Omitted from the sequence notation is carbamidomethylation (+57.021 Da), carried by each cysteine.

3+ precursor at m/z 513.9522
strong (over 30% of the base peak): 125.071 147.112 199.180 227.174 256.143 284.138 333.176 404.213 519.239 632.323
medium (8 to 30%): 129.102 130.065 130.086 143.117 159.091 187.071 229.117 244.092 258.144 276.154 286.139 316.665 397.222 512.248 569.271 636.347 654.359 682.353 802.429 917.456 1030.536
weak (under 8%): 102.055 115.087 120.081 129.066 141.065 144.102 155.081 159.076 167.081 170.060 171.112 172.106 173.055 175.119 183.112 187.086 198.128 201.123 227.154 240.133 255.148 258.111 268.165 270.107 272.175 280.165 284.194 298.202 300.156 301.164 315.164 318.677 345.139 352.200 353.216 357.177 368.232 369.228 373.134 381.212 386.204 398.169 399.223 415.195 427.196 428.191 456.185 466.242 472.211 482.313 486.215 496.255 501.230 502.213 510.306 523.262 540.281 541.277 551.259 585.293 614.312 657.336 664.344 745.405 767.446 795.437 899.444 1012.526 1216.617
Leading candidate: LLPWLDGLLDAGEK
Posterior probability: 99%
Mods: none; Precursor mass error: +0.2 ppm; Intensity explained: 81%; Bond coverage: 12 of 13; Residues the ladder does not order: none
Ion assignments: [(147.11, "y1"), (276.15, "y2"), (333.18, "y3"), (404.21, "y4"), (519.24, "y5"), (632.32, "y6"), (316.67, "y6^2"), (745.41, "y7"), (802.43, "y8"), (917.46, "y9"), (1030.54, "y10"), (1216.62, "y11"), (657.34, "y12^2"), (227.17, "b2"), (510.31, "b4"), (795.44, "b7"), (129.10, "y1-18"), (130.09, "y1-17"), (258.14, "y2-18"), (315.16, "y3-18"), (386.20, "y4-18"), (501.23, "y5-18"), (502.21, "y5-17"), (614.31, "y6-18"), (899.44, "y9-18"), (1012.53, "y10-18"), (199.18, "a2"), (482.31, "a4"), (767.45, "a7"), (129.07, "int AG"), (143.12, "int GL-28"), (159.08, "int DA-28"), (171.11, "int GL"), (173.06, "int DG"), (187.07, "int DA"), (201.12, "int LD-28"), (229.12, "int LD"), (244.09, "int DAG"), (256.14, "int PW-28"), (284.14, "int PW"), (284.19, "int GLL"), (286.14, "int LDG"), (300.16, "int LDA"), (357.18, "int LDAG"), (373.13, "int DAGE"), (397.22, "int LPW"), (399.22, "int LDGL"), (415.20, "int WLD"), (512.25, "int PWLD"), (569.27, "int PWLDG"), (682.35, "int PWLDGL"), (102.06, "Imm-E"), (159.09, "Imm-W")]

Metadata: Proteins were cut into peptides with trypsin. Instrument used: Q Exactive HF. Fragmentation used: HCD.